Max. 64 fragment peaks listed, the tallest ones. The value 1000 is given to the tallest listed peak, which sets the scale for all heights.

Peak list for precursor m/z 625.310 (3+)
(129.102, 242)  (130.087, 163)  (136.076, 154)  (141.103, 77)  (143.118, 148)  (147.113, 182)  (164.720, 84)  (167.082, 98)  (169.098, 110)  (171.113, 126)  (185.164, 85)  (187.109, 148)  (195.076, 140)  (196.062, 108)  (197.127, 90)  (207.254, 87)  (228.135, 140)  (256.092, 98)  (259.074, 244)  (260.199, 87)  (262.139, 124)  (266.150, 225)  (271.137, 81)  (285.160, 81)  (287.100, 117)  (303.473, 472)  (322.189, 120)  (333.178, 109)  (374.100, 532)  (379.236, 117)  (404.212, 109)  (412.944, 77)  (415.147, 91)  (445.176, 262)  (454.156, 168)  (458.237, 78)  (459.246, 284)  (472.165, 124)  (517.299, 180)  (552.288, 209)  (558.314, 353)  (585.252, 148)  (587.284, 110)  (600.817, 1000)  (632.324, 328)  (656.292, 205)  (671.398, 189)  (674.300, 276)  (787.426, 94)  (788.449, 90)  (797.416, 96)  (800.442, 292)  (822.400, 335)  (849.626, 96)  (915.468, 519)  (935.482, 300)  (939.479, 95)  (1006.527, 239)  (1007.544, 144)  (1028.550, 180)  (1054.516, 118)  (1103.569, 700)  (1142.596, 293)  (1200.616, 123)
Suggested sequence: EM[Oxidation]DVAGLNLDEIVHFR [confident]
Calculated monoisotopic mass: 1872.9040 Da; Backbone bonds with an ion: 8 of 15; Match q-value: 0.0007; Precursor neutral mass: 1872.908 Da; Order not shown by the fragments: E1-L7, F15-R16
Interpreted peaks:
374.100	b(3)-H2O
915.468	y(7)
558.314	y(4)
1142.596	y(9)
800.442	y(6)
459.246	y(3)
259.074	b(2)-H2O
671.398	y(5)
1028.550	y(8)
228.135	internal VAG
322.189	y(2)
458.237	y(7)^2

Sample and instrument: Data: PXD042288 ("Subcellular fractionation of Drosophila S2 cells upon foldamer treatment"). Sample organism: Drosophila melanogaster. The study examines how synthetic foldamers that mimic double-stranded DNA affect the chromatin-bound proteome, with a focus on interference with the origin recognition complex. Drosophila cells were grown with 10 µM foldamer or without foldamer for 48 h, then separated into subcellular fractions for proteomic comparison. Cells were separated with a subcellular protein fractionation kit with an adapted MNase step, then digested by iST with SP3. Peptides were run on nanoLC C18 with a 50-min gradient and DDA on a Q Exactive HF or Orbitrap Exploris 480. Conditions of this sample: material: cultured cells; medium: Schneider's Drosophila medium; time: 48 h. Proteins were subjected to digestion with trypsin. MS/MS on Q Exactive HF, fragmentation by HCD.